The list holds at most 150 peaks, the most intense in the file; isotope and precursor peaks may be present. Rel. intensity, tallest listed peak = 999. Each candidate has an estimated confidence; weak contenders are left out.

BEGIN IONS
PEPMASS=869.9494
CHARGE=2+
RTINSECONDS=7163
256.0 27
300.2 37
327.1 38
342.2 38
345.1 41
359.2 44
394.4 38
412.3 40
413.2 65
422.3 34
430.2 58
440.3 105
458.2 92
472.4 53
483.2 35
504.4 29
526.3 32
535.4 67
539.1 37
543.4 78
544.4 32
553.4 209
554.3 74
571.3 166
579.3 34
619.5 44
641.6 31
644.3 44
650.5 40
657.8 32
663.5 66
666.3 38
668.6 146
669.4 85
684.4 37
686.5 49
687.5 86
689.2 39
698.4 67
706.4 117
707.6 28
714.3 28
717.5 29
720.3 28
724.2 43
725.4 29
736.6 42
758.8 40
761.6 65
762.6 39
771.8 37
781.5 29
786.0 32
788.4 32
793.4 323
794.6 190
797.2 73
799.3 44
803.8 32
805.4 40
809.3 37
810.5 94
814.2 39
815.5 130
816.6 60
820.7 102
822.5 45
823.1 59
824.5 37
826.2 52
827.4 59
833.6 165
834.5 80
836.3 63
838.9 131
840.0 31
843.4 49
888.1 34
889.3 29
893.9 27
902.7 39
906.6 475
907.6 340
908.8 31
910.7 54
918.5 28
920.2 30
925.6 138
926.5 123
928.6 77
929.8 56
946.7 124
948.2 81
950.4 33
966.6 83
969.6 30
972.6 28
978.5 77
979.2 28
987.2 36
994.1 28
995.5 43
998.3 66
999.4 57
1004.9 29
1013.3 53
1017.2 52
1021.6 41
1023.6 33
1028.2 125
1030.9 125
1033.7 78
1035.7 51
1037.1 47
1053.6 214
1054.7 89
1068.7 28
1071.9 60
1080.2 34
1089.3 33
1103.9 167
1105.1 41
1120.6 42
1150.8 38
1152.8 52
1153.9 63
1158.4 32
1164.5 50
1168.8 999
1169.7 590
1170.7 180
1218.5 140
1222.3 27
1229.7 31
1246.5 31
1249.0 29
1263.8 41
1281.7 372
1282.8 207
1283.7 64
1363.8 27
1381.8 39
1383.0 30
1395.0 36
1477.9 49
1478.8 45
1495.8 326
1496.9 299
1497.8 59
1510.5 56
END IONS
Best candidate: AGTDLLN[Deamidated]FLSSFIDPK
How sure: confident, 99%
Close rivals: n/a
Mods: deamidation on N7 | Share of listed intensity explained: 53% | Backbone bonds with an ion: 11 of 15 | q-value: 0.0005 | Residues whose order the peaks leave open: A1-D4, P15-K16
Fragment ions:
* 327.1 = b4-H2O
* 342.2 = y3-NH3
* 345.1 = b4
* 359.2 = y3
* 440.3 = b5-H2O
* 458.2 = b5
* 472.4 = y4
* 543.4 = a6
* 553.4 = b6-H2O
* 554.3 = b6-H2O M+1
* 571.3 = b6
* 619.5 = y5
* 668.6 = b7-H2O
* 686.5 = b7
* 706.4 = y6
* 793.4 = y7
* 794.6 = y7 M+1
* 815.5 = b8-H2O
* 833.6 = b8
* 906.6 = y8
* 907.6 = y8 M+1
* 928.6 = b9-H2O
* 946.7 = b9
* 1033.7 = b10
* 1035.7 = y9-H2O
* 1053.6 = y9
* 1054.7 = y9 M+1
* 1120.6 = b11
* 1168.8 = y10
* 1169.7 = y10 M+1
* 1263.8 = y11-H2O
* 1281.7 = y11
* 1282.8 = y11 M+1
* 1363.8 = b13-NH3
* 1477.9 = b14-H2O
* 1495.8 = b14
* 1496.9 = b14 M+1

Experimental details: The digesting enzyme was trypsin. Instrument = LTQ Orbitrap Velos; fragmentation = CID. Fragments were measured at unit resolution, so match them within 0.5 m/z.